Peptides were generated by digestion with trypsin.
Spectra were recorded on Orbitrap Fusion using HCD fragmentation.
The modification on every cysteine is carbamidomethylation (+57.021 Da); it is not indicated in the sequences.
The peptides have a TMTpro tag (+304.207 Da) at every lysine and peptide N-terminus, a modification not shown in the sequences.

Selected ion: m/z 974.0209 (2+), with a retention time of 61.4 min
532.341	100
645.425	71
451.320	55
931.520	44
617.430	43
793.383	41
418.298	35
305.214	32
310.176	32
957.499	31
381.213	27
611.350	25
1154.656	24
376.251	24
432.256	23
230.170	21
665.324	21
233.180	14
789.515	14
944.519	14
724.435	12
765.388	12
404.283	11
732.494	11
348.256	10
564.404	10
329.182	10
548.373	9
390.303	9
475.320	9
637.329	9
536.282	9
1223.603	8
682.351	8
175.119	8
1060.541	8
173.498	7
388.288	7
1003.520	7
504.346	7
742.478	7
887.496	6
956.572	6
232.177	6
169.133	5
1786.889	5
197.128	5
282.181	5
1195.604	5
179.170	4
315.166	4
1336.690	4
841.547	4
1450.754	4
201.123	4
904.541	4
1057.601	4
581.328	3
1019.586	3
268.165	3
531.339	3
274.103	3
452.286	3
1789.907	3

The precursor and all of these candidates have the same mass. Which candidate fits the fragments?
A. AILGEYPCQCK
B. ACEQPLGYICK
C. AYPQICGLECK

B fits best. Per candidate, the matched b and y ions number 4 for A, 15 for B and 4 for C.

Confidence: very strong
What each peak is: 268.165 is PLG internal; 305.214 is intact tag; 348.256 is a_1; 376.251 is b_1; 451.320 is y_1; 536.282 is b_2; 611.350 is y_2; 637.329 is a_3; 665.324 is b_3; 724.435 is y_3; 765.388 is a_4; 793.383 is b_4; 887.496 is y_4; 944.519 is y_5; 1003.520 is b_6; 1057.601 is y_6; 1060.541 is b_7; 1154.656 is y_7; 1195.604 is a_8; 1223.603 is b_8; 1336.690 is b_9